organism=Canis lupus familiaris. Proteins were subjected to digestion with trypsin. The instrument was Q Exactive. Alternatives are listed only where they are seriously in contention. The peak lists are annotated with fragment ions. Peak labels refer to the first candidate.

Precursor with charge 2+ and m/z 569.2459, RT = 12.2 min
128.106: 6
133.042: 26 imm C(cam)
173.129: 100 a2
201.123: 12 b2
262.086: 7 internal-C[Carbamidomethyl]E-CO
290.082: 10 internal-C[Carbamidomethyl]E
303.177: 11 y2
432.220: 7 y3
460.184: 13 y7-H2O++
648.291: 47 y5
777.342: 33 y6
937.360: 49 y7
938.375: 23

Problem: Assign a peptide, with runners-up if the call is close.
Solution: SLC[Carbamidomethyl]ESEEQR (prob. 99%)

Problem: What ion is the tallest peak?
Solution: The identity of the m/z 173.129 peak is a2: the first 2 residues (SL), charge 1+, minus CO.

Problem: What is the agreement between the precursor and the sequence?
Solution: The error is +0.4 ppm relative to the theoretical m/z of 569.2457.